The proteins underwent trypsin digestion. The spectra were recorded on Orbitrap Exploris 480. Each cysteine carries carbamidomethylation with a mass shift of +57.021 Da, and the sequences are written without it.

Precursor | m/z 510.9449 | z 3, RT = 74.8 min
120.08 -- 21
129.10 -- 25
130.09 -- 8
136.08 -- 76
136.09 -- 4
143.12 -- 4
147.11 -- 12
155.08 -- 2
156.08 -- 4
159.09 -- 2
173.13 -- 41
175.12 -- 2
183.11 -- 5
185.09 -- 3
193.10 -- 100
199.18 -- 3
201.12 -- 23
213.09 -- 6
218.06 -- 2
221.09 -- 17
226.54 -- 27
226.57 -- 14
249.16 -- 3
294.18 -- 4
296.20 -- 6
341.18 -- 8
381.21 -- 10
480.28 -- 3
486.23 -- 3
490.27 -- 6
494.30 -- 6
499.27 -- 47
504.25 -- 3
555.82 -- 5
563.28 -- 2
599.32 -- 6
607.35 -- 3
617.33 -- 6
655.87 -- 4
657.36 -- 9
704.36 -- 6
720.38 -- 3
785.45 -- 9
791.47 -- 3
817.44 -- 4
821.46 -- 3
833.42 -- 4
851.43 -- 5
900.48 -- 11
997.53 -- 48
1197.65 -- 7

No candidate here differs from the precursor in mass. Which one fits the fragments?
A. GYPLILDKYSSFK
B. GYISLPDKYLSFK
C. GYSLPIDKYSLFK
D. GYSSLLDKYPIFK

Result: B, GYISLPDKYLSFK.

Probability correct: 0.99
Identified fragments: 120.08: imm F; 129.10: y1-H2O; 130.09: y1-NH3; 136.08: imm Y; 147.11: y1; 173.13: int IS-CO; 183.11: int IS-H2O; 185.09: int PD-CO; 193.10: a2; 201.12: int IS; 213.09: int PD; 221.09: b2; 294.18: y2; 341.18: int PDK; 381.21: y3; 490.27: y8-H2O++; 494.30: y4; 499.27: y8++; 504.25: int PDKY; 555.82: y9++; 599.32: y10++; 617.33: int PDKYL; 655.87: y11++; 657.36: y5; 704.36: int PDKYLS; 785.45: y6; 900.48: y7; 997.53: y8; 1197.65: y10